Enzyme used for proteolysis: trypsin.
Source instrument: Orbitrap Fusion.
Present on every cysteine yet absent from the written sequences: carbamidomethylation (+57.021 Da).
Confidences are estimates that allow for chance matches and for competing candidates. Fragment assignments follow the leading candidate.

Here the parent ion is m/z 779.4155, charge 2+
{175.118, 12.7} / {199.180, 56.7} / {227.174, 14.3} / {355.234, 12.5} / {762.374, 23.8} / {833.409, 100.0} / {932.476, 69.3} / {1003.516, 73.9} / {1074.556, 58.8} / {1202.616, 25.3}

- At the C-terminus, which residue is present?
  Arginine (R).

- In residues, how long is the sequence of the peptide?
  Residues: 16.

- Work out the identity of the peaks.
  y1 = 175.118; y7 = 762.374; y8 = 833.409; y9 = 932.476; y10 = 1003.516; y11 = 1074.556; y13 = 1202.616; b2 = 227.174; a2 = 199.180

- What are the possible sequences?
  LLEGAAAVATATEGQR (99%)

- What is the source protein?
  Rhodanese domain-containing protein (CHLRE_01g008891v5, A0A2K3E5A3), residues 363 to 378.

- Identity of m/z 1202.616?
  The peak at m/z 1202.616 belongs to y13, i.e. the last 13 residues (GAAAVATATEGQR), charge 1+.